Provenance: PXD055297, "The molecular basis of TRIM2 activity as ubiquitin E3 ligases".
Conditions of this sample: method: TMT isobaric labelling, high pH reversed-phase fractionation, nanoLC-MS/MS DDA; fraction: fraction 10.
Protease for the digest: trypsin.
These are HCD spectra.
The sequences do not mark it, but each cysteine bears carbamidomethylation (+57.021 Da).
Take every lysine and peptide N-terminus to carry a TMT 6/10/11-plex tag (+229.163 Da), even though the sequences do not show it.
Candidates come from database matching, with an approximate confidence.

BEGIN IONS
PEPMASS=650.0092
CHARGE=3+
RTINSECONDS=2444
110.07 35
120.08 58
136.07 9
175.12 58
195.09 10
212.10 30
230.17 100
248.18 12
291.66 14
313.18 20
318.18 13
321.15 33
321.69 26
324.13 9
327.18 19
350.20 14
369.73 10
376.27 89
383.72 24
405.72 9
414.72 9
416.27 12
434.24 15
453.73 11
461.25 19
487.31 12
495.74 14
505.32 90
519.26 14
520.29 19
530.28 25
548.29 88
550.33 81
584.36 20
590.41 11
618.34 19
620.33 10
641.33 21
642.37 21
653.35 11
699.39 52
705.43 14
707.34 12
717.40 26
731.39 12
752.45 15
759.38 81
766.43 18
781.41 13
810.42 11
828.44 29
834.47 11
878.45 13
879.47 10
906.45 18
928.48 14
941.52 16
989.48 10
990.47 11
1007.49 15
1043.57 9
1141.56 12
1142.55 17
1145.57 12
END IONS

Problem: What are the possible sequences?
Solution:
* GSSSPNFTLEGHEK [99%]

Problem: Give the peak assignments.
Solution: imm H 110.07 | imm F 120.08 | internal-GH 195.09 | internal-PN 212.10 | cleaved tag 230.17 | y3-NH3²⁺ 313.18 | y3²⁺ 321.69 | internal-EGH 324.13 | y4²⁺ 350.20 | y1 376.27 | y5-H2O²⁺ 405.72 | y5²⁺ 414.72 | b3 461.25 | y2-H2O 487.31 | y2 505.32 | a4 520.29 | b4-H2O 530.28 | b4 548.29 | y3 642.37 | y4 699.39 | a6 731.39 | b6 759.38 | y5-H2O 810.42 | y5 828.44 | a7 878.45 | b7 906.45 | y6 941.52 | b8-H2O 989.48 | b8-NH3 990.47 | b8 1007.49

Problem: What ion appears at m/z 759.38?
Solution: For m/z 759.38, the assignment is b6: the first 6 residues (GSSSPN), charge 1+.

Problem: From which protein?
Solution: Coatomer subunit beta' (COPB2, P35606, Homo sapiens), residues 173 to 186; number of other genes with the same peptide: 1.

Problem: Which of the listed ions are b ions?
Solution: b3, b4, b6, b7 and b8.